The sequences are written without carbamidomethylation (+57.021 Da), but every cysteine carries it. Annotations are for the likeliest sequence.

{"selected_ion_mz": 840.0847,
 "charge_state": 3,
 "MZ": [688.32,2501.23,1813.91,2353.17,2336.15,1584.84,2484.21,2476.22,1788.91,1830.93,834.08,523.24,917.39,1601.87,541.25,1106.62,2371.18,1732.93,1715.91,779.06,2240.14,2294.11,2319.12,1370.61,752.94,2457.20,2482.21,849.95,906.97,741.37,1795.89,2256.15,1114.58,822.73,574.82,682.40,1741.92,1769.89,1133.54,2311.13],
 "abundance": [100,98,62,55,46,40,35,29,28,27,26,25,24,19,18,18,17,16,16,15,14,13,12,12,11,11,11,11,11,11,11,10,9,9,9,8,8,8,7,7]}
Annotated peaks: y6 (688.32) | y9 (917.39) | y13 (1370.61) | b12(2+) (574.82) | b16 (1601.87) | b18 (1715.91) | b19 (1830.93) | b24 (2353.17) | b16-NH3 (1584.84) | b18-NH3(2+) (849.95) | b19-NH3 (1813.91) | b19-H2O(2+) (906.97) | b24-NH3 (2336.15) | parent-H2O(3+) (834.08)
Likeliest peptide: TRGVGPRGPGGRPLQDGGDHRGGDF - 60%

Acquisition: The analysed material came from Caenorhabditis elegans. Experimental condition: strain: syp-4::ha(ie29); gfp::cosa-1(meIs8); genotype: HA-tagged SYP-4, GFP-tagged COSA-1; material: meiotic nuclei from germline; time: young adult (48 hours after L1); medium: peptone-enriched nematode growth medium with E. coli OP50; treatment: bait: anti-HA antibody (SYP-4::HA); extract: anti-HA immunoprecipitation, in-gel digestion. Protein digestion was performed with chymotrypsin.